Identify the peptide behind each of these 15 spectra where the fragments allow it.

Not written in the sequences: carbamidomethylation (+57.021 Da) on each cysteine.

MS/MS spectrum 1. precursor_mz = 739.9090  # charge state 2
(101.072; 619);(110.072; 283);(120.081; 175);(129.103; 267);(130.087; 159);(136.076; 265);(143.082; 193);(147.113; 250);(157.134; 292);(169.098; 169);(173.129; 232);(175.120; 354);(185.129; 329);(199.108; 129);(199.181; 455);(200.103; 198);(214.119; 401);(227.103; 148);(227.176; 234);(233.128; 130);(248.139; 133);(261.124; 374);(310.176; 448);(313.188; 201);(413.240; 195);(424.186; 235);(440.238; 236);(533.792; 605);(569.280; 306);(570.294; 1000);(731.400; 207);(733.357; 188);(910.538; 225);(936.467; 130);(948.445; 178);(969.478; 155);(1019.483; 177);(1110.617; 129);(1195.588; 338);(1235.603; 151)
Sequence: LIADILRDEAHGR
Chance of being right: 0.99
Bond coverage: 6 of 12
Assignments: 175.120 -> y1, 440.238 -> y4, 569.280 -> y5, 533.792 -> y9++, 227.176 -> b2, 413.240 -> b4, 910.538 -> b8, 1110.617 -> b10, 936.467 -> y8-NH3, 199.181 -> a2, 731.400 -> precursor-NH3++, 110.072 -> immonium H

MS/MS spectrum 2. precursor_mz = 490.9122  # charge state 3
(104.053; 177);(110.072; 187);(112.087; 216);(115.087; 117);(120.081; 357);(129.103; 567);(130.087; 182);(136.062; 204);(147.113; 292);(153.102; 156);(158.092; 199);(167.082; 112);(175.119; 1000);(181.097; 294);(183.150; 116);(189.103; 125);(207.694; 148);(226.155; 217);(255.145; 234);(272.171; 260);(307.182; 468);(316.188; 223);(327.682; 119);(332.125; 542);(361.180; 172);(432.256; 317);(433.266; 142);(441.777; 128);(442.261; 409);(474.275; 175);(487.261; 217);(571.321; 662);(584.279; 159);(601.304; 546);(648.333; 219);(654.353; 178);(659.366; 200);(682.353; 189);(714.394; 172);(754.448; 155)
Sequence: RKSS[Phospho]FAINTNPR
Chance of being right: 0.50
Close rivals: RKS[Phospho]SFAINTNPR (0.40)
Assignments for the first candidate: 175.119 -> y1, 272.171 -> y2, 487.261 -> y4, 601.304 -> y5, 714.394 -> y6, 158.092 -> y1-NH3, 255.145 -> y2-NH3, 584.279 -> y5-NH3, 659.366 -> b6-H3PO4, 112.087 -> immonium R-NH3, 120.081 -> immonium F

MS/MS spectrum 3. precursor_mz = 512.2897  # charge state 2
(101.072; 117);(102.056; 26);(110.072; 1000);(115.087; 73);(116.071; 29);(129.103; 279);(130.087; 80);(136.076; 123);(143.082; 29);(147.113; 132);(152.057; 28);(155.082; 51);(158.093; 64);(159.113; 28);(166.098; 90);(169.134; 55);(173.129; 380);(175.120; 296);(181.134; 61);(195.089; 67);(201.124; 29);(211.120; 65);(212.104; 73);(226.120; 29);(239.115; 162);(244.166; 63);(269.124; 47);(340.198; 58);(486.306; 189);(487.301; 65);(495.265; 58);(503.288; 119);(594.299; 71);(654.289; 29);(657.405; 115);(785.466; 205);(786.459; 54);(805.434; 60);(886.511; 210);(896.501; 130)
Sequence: HTQAVNVVR
Chance of being right: 0.99
Bond coverage: 5 of 8
Assignments: 175.120 -> y1, 487.301 -> y4, 657.405 -> y6, 785.466 -> y7, 886.511 -> y8, 239.115 -> b2, 158.093 -> y1-NH3, 211.120 -> a2, 503.288 -> precursor-H2O++, 101.072 -> immonium Q, 110.072 -> immonium H

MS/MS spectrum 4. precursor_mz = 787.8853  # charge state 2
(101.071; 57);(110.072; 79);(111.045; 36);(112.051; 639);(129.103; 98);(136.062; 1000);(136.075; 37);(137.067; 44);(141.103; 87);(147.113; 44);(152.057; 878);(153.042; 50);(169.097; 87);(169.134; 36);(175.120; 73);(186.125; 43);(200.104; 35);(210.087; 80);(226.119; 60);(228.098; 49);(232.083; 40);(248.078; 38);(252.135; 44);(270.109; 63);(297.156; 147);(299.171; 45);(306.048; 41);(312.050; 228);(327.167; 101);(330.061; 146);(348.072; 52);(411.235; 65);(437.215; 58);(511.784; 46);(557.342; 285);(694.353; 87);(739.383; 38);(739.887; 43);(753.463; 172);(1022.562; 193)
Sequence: ASS[Phospho]VQPGDPVPQGKK
Chance of being right: 0.65
Close rivals: AS[Phospho]SVQPGDPVPQGKK (0.25)
Assignments for the first candidate: 147.113 -> y1, 557.342 -> y5, 753.463 -> y7, 1022.562 -> y10, 511.784 -> y10++, 129.103 -> y1-H2O, 228.098 -> b3-H3PO4, 327.167 -> b4-H3PO4, 101.071 -> immonium Q

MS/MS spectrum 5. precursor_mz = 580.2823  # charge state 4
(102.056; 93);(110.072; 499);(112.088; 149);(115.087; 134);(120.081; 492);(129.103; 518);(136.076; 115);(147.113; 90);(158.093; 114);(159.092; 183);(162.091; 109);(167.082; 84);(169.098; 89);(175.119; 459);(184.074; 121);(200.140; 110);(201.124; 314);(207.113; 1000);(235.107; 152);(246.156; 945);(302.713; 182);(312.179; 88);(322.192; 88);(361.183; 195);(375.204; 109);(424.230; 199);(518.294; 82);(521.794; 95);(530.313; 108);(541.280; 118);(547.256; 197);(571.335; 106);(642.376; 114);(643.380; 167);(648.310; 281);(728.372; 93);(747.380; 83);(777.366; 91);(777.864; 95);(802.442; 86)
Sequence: SFSS[Phospho]PRPPRSPPPTVTWDAR
Chance of being right: 0.40
Close rivals: SFSSPRPPRS[Phospho]PPPTVTWDAR (0.35); SFS[Phospho]SPRPPRSPPPTVTWDAR (0.15)
Assignments for the first candidate: 175.119 -> y1, 246.156 -> y2, 361.183 -> y3, 648.310 -> y5, 747.380 -> y6, 235.107 -> b2, 158.093 -> y1-NH3, 541.280 -> b10-H3PO4++, 777.366 -> b14-H2O++, 777.864 -> b14-NH3++, 207.113 -> a2, 201.124 -> internal TV, 112.088 -> immonium R-NH3, 120.081 -> immonium F, 159.092 -> immonium W

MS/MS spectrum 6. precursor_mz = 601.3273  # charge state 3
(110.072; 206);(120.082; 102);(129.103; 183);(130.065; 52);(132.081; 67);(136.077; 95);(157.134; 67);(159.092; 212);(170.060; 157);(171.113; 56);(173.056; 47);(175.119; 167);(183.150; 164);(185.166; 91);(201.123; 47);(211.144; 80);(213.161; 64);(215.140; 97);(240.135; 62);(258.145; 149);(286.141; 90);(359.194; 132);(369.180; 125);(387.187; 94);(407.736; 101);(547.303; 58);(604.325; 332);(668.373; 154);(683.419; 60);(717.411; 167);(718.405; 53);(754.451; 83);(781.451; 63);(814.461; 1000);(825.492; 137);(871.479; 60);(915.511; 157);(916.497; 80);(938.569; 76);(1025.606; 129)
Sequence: WGDAPIHSLAAGALLGPR
Chance of being right: 0.90
Bond coverage: 6 of 17
Assignments: 175.119 -> y1, 683.419 -> y7, 754.451 -> y8, 825.492 -> y9, 938.569 -> y10, 1025.606 -> y11, 110.072 -> immonium H, 159.092 -> immonium W

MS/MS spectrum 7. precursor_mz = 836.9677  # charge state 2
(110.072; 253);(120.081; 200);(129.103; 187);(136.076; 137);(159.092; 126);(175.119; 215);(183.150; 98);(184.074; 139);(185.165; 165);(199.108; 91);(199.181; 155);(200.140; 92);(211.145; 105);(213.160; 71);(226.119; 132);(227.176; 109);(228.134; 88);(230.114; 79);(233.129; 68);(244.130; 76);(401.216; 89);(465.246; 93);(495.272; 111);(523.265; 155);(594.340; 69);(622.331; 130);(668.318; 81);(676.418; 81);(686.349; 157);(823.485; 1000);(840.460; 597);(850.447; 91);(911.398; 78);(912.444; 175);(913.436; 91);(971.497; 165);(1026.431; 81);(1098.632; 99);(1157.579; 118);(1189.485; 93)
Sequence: NLSAHVLDPPPPLRF
Chance of being right: 0.90
Bond coverage: 4 of 14
Assignments: 823.485 -> y7, 228.134 -> b2, 523.265 -> b5, 622.331 -> b6, 850.447 -> b8, 465.246 -> b9-H2O++, 200.140 -> a2, 495.272 -> a5, 594.340 -> a6, 110.072 -> immonium H, 120.081 -> immonium F

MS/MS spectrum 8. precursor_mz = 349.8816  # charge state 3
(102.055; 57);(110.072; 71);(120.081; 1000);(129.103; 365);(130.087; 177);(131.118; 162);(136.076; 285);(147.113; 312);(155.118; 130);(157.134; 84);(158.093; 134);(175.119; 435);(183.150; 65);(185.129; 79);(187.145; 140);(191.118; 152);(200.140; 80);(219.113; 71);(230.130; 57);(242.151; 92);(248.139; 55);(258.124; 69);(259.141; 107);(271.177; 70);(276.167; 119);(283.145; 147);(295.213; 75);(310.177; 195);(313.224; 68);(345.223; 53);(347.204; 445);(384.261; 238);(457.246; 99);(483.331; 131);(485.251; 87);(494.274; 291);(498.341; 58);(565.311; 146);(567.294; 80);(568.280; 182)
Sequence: KAIAVAFATR
Chance of being right: 0.99
Bond coverage: 8 of 9
Assignments: 175.119 -> y1, 276.167 -> y2, 347.204 -> y3, 494.274 -> y4, 565.311 -> y5, 200.140 -> b2, 313.224 -> b3, 384.261 -> b4, 483.331 -> b5, 158.093 -> y1-NH3, 259.141 -> y2-NH3, 295.213 -> b3-H2O, 157.134 -> internal AI-CO, 185.129 -> internal AI, 191.118 -> internal AF-CO, 219.113 -> internal AF, 242.151 -> internal AVA, 120.081 -> immonium F

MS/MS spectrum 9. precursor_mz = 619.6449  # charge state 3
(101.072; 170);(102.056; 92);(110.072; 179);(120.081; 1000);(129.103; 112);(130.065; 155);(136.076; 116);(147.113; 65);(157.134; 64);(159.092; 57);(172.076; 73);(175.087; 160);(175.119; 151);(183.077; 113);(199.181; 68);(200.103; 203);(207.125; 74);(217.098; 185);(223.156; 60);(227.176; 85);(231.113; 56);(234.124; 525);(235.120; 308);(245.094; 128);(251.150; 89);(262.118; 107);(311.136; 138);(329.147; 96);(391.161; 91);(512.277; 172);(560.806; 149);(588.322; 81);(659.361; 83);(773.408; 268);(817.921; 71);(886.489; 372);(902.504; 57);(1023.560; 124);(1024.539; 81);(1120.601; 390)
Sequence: NFEAQFPHLNAWLNR
Chance of being right: 0.99
Bond coverage: 9 of 14
Assignments: 175.119 -> y1, 588.322 -> y4, 659.361 -> y5, 773.408 -> y6, 886.489 -> y7, 512.277 -> y8++, 1120.601 -> y9, 560.806 -> y9++, 262.118 -> b2, 391.161 -> b3, 245.094 -> b2-NH3, 234.124 -> a2, 200.103 -> internal AQ, 207.125 -> internal PH-CO, 223.156 -> internal HL-CO, 235.120 -> internal PH, 251.150 -> internal HL, 311.136 -> internal EAQ-H2O, 329.147 -> internal EAQ, 101.072 -> immonium Q, 102.056 -> immonium E, 110.072 -> immonium H, 120.081 -> immonium F, 159.092 -> immonium W

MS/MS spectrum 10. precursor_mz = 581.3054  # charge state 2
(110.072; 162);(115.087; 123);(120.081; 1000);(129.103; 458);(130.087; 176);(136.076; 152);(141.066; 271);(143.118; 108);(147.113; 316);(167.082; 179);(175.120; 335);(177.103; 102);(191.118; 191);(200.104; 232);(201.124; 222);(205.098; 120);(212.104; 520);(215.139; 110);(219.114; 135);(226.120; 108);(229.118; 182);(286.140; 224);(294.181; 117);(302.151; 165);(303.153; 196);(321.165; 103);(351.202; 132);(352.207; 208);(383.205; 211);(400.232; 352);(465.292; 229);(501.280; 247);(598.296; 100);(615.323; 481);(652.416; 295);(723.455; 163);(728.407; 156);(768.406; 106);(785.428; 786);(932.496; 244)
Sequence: GTAFGLNTPGAR
Chance of being right: 0.99
Bond coverage: 7 of 11
Assignments: 175.120 -> y1, 400.232 -> y4, 501.280 -> y5, 615.323 -> y6, 728.407 -> y7, 785.428 -> y8, 932.496 -> y9, 383.205 -> y4-NH3, 598.296 -> y6-NH3, 768.406 -> y8-NH3, 141.066 -> b2-H2O, 212.104 -> b3-H2O, 177.103 -> internal FG-CO, 191.118 -> internal AF-CO, 205.098 -> internal FG, 219.114 -> internal AF, 226.120 -> internal PGA, 120.081 -> immonium F

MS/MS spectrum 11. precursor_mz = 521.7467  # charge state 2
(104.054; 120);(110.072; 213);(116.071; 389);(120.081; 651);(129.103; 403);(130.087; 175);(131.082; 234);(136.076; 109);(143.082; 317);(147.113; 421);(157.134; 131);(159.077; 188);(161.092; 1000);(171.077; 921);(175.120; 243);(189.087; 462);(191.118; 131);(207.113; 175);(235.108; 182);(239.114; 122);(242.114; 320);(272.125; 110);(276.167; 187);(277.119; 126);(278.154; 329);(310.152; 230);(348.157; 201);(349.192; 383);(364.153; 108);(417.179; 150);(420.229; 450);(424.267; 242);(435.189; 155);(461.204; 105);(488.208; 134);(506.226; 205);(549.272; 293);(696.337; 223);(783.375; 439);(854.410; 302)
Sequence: TSASFEAAMK
Chance of being right: 0.99
Bond coverage: 8 of 9
Assignments: 147.113 -> y1, 278.154 -> y2, 349.192 -> y3, 420.229 -> y4, 549.272 -> y5, 696.337 -> y6, 783.375 -> y7, 854.410 -> y8, 189.087 -> b2, 129.103 -> y1-H2O, 130.087 -> y1-NH3, 171.077 -> b2-H2O, 242.114 -> b3-H2O, 161.092 -> a2, 131.082 -> internal SA-CO, 143.082 -> internal AA, 159.077 -> internal SA, 207.113 -> internal SF-CO, 235.108 -> internal SF, 272.125 -> internal EAA, 277.119 -> internal FE, 348.157 -> internal FEA, 364.153 -> internal SFE, 435.189 -> internal ASFE, 104.054 -> immonium M, 120.081 -> immonium F

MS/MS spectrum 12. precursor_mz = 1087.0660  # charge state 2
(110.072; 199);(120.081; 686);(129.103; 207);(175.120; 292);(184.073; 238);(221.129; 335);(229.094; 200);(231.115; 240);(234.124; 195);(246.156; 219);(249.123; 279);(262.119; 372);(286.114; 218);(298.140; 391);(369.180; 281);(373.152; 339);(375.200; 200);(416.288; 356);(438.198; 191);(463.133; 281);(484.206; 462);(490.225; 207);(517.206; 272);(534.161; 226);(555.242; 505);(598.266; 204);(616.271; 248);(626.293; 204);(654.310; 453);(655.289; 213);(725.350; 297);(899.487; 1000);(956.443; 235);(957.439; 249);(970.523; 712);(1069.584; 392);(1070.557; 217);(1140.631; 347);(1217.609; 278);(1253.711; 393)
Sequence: TFNNGVGMVLAVAPEAADAVVK
Chance of being right: 0.90
Bond coverage: 7 of 21
Assignments: 416.288 -> y4, 899.487 -> y9, 970.523 -> y10, 1069.584 -> y11, 1140.631 -> y12, 1253.711 -> y13, 249.123 -> b2, 129.103 -> y1-H2O, 231.115 -> b2-H2O, 517.206 -> b5-NH3, 616.271 -> b6-NH3, 221.129 -> a2, 229.094 -> internal NN, 234.124 -> internal FN-CO, 262.119 -> internal FN, 286.114 -> internal NNG, 298.140 -> internal APE, 369.180 -> internal APEA, 484.206 -> internal PEAAD, 555.242 -> internal PEAADA, 120.081 -> immonium F

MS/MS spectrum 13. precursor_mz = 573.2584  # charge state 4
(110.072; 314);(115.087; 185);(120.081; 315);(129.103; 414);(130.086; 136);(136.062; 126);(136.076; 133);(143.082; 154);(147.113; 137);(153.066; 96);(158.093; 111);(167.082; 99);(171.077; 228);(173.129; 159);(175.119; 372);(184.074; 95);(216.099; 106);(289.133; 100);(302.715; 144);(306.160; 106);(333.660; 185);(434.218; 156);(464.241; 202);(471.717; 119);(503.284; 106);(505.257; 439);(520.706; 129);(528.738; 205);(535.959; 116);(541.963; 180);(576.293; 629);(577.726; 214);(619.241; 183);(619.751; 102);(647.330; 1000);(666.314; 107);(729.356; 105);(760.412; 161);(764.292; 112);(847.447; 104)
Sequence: TRS[Phospho]HMAFENTSTSIAAAQMR
Chance of being right: 0.70
Close rivals: T[Phospho]RSHMAFENTSTSIAAAQMR (0.30)
Assignments for the first candidate: 175.119 -> y1, 306.160 -> y2, 434.218 -> y3, 505.257 -> y4, 576.293 -> y5, 647.330 -> y6, 760.412 -> y7, 847.447 -> y8, 764.292 -> b6, 520.706 -> b8++, 577.726 -> b9++, 158.093 -> y1-NH3, 289.133 -> y2-NH3, 464.241 -> b4-H3PO4, 666.314 -> b6-H3PO4, 333.660 -> b6-H3PO4++, 471.717 -> b8-H3PO4++, 528.738 -> b9-H3PO4++, 619.241 -> b10-H2O++, 115.087 -> internal AA-CO, 143.082 -> internal AA, 216.099 -> internal NT, 110.072 -> immonium H, 120.081 -> immonium F

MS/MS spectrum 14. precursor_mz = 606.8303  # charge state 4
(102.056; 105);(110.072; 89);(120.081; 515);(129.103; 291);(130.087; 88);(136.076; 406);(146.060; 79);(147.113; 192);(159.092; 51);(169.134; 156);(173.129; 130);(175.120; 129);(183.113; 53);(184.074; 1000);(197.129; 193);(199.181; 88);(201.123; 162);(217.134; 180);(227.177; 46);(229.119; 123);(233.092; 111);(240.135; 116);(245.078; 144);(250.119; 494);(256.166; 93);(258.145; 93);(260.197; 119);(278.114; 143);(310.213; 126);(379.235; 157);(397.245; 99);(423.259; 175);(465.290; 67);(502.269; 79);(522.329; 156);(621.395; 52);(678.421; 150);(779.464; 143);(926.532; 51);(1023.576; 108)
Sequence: NYPVLSIGSLLDEPFTGVVYLK
Chance of being right: 0.90
Bond coverage: 10 of 21
Assignments: 147.113 -> y1, 260.197 -> y2, 423.259 -> y3, 522.329 -> y4, 621.395 -> y5, 678.421 -> y6, 779.464 -> y7, 926.532 -> y8, 1023.576 -> y9, 278.114 -> b2, 129.103 -> y1-H2O, 130.087 -> y1-NH3, 250.119 -> a2, 169.134 -> internal PV-CO, 173.129 -> internal LS-CO, 183.113 -> internal LS-H2O, 197.129 -> internal PV, 199.181 -> internal LL-CO, 201.123 -> internal LS, 227.177 -> internal LL, 229.119 -> internal LD, 240.135 -> internal SIG-H2O, 245.078 -> internal DE, 256.166 -> internal GVV, 258.145 -> internal SIG, 310.213 -> internal PVL, 397.245 -> internal PVLS, 502.269 -> internal PFTGV, 102.056 -> immonium E, 120.081 -> immonium F, 136.076 -> immonium Y

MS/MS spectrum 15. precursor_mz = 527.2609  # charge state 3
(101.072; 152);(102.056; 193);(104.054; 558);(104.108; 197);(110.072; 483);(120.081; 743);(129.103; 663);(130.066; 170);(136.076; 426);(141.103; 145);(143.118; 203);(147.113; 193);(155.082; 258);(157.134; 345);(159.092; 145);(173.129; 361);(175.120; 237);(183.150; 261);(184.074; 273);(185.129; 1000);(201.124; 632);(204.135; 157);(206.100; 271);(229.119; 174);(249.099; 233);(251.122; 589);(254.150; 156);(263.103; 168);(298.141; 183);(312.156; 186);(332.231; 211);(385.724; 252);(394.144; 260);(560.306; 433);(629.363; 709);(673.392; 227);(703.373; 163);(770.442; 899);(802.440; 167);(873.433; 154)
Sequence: MFDITVEDPAEKGK
Chance of being right: 0.90
Bond coverage: 6 of 13
Assignments: 147.113 -> y1, 204.135 -> y2, 332.231 -> y3, 629.363 -> y6, 873.433 -> y8, 394.144 -> b3, 129.103 -> y1-H2O, 251.122 -> a2, 298.141 -> internal PAE, 102.056 -> immonium E, 104.054 -> immonium M, 120.081 -> immonium F

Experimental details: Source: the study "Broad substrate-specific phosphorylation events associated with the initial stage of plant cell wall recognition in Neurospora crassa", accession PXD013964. Sample source (organism): Neurospora crassa. Digestion enzyme: trypsin. Measurements were performed with Q Exactive as the instrument.